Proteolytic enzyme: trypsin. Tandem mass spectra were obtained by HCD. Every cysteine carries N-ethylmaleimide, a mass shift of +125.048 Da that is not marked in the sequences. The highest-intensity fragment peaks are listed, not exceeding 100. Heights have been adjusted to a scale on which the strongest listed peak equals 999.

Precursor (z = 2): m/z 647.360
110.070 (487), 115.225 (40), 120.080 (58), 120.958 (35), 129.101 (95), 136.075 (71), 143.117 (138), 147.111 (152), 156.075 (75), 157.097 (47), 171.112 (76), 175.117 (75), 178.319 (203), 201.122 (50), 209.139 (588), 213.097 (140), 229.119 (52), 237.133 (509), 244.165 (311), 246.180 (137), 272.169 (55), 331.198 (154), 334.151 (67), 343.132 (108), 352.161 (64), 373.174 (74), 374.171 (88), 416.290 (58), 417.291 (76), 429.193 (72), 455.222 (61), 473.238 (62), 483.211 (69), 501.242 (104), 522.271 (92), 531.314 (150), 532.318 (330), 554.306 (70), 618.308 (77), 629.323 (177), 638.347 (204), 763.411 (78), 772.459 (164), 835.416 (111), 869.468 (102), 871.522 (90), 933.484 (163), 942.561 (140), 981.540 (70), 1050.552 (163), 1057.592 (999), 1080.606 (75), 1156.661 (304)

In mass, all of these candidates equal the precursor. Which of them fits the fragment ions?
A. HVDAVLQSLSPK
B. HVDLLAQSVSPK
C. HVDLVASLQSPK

Pick A, HVDAVLQSLSPK. For the b and y ions, the match counts are 14 for A, 9 for B and 9 for C.

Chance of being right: 0.99
Matched peaks:
| m/z | ion |
|---|---|
| 110.070 | immonium H |
| 129.101 | y1-H2O |
| 143.117 | internal-AV-CO |
| 147.111 | y1 |
| 171.112 | internal-AV |
| 201.122 | internal-SL |
| 209.139 | a2 |
| 237.133 | b2 |
| 244.165 | y2 |
| 331.198 | y3 |
| 334.151 | b3-H2O |
| 352.161 | b3 |
| 522.271 | b5 |
| 531.314 | y5 |
| 638.347 | p-H2O++ |
| 763.411 | b7 |
| 772.459 | y7 |
| 871.522 | y8 |
| 942.561 | y9 |
| 1050.552 | b10 |
| 1057.592 | y10 |
| 1156.661 | y11 |